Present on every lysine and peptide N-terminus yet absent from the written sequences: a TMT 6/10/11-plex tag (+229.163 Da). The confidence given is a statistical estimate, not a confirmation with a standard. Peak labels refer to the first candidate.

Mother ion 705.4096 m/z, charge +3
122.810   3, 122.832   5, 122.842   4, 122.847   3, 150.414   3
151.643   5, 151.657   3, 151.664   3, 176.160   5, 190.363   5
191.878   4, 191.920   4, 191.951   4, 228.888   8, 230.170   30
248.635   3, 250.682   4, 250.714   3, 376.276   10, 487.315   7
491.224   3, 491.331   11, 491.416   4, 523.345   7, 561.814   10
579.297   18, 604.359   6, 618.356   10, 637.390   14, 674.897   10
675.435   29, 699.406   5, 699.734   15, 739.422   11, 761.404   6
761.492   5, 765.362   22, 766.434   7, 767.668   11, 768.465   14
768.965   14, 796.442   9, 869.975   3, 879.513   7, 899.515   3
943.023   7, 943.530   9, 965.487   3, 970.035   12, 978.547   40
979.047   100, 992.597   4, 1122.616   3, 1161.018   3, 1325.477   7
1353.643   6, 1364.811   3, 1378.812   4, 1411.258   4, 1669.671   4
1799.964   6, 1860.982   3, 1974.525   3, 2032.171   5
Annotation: 376.276 [y1 +K]; 523.345 [y2 +F]; 637.390 [y3 +N]; 766.434 [y4 +E]; 879.513 [y5 +L]; 992.597 [y6 +L]; 675.435 [y7^2+ +K]; 768.465 [y9^2+ +AD]; 899.515 [y11^2+ +FD]; 579.297 [b3 +SFD]; 765.362 [b5 +AD]; 1122.616 [b6 +K]; 561.814 [b6^2+]; 618.356 [b7^2+ +L]; 674.897 [b8^2+ +L]; 739.422 [b9^2+ +E]; 796.442 [b10^2+ +N]; 869.975 [b11^2+ +F]; 699.406 [prec-H2O^3+]; 699.734 [prec-NH3^3+]; 230.170 [whole tag]; 768.965 [y9^2+ isotope]
Best match: SFDADKLLENFK - very high, 99%
Formula: C89[13C]12H159N18[15N]3O27
Precursor error: +2.0 ppm
Share of listed intensity explained: 42%
Bond coverage: 9 of 11
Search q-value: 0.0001
Protein's organism: Lacticaseibacillus rhamnosus

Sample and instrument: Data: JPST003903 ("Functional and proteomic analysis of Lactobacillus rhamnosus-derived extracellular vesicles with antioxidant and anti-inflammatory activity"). Source species: Lacticaseibacillus rhamnosus. Conditions of this sample: strain: BS-Pro-8 (KCTC 15876BP); material: bacterial vesicles (extracellular vesicles and cell-derived vesicles, pooled); method: TMT 6-plex, nano-LC C18, Orbitrap Exploris 480; tmt channels: extracellular vesicles and cell-derived vesicles. Proteins were subjected to digestion with trypsin. Acquired with HCD fragmentation.